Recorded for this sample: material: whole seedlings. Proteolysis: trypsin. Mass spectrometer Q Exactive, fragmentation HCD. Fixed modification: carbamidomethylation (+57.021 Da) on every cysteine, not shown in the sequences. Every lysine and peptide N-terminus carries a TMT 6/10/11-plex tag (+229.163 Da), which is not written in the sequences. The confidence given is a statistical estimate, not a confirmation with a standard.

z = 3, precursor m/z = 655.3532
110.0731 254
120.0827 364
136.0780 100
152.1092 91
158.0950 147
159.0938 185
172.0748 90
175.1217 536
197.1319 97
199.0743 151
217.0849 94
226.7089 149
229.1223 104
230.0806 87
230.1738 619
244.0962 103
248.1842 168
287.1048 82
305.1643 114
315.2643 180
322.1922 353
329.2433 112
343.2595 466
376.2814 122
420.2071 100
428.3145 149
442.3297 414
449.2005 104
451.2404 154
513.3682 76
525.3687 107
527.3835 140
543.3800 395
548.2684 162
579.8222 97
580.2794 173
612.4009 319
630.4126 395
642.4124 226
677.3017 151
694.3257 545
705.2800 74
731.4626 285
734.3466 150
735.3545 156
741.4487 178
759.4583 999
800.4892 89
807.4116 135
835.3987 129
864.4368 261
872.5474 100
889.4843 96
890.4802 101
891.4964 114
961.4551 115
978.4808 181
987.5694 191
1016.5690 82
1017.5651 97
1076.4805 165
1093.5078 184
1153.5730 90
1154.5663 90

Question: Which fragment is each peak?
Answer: 175.1217 y1 +R, 449.2005 y3 +NC, 548.2684 y4 +V, 734.3466 y5 +W, 835.3987 y6 +T, 329.2433 b1 +V, 428.3145 b2 +V, 527.3835 b3 +V, 642.4124 b4 +D, 800.4892 b6 +TG, 1016.5690 b8 +SE, 158.0950 y1-17, 159.0938 imm. W, 230.1738 tag ion, 1017.5651 b8 13C

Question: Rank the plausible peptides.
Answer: VVVDTGSELTWVNCR (0.99)

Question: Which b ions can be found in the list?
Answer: b1, b2, b3, b4, b6 and b8.